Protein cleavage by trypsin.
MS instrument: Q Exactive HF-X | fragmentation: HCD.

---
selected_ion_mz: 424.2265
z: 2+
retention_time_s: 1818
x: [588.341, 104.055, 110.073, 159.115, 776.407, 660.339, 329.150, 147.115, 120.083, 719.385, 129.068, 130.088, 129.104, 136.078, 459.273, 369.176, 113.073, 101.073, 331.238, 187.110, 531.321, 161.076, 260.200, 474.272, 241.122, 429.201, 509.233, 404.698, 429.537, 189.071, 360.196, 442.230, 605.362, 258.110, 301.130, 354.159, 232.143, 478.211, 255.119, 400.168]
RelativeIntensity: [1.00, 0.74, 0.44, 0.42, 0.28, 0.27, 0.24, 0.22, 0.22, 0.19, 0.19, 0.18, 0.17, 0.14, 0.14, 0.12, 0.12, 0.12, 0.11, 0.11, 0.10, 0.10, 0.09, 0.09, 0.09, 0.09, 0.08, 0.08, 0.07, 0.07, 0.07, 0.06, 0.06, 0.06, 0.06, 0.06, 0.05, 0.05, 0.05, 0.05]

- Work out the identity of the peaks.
  - 147.12: y1 +K
- 260.20: y2 +I
- 331.24: y3 +A
- 531.32: y5 +AE
- 588.34: y6 +G
- 719.39: y7 +M
- 360.20: y7++
- 776.41: y8 +G
- 129.07: b2 +AG
- 129.10: y1-H2O
- 130.09: y1-NH3
- 101.07: a2
- 161.08: int GM-CO
- 189.07: int GM
- 258.11: int GAE
- 329.15: int GAEA
- 104.06: imm M

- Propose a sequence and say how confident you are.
  AGMGAEAIK
How sure: 0.99
Competing matches: nothing close

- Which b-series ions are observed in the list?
  b2.

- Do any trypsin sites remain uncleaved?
  There are none.